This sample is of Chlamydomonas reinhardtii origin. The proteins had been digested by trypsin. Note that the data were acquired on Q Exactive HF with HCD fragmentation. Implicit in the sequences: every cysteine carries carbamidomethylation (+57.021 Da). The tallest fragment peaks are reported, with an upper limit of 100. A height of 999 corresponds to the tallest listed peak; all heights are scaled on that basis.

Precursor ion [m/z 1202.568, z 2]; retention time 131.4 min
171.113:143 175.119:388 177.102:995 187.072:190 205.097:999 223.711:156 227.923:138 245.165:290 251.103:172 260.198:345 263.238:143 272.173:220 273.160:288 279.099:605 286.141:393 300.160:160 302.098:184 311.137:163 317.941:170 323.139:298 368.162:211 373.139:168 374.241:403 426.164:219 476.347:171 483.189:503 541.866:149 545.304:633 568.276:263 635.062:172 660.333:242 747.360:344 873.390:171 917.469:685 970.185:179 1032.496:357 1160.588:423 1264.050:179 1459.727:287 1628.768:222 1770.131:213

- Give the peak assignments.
  - 171.113: int GI
- 177.102: a2
- 187.072: int GE
- 205.097: b2
- 251.103: int YD-CO
- 260.198: y2
- 279.099: int YD
- 286.141: int DGI
- 302.098: int GED
- 311.137: int FY
- 368.162: b3
- 374.241: y4
- 426.164: int FYD
- 483.189: b4
- 545.304: y6
- 660.333: y7
- 747.360: y8
- 917.469: y10
- 1032.496: y11
- 1160.588: y12
- 1459.727: y15
- 1628.768: y17-NH3

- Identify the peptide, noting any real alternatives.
  1. GFYDLYGEDALKDGISDGNGGLK (prob. 0.99)

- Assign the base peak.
  The ion b2 gives the peak at m/z 205.097; it corresponds to the first 2 residues (GF), charge 1+.

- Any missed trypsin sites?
  1 left uncut: after K12.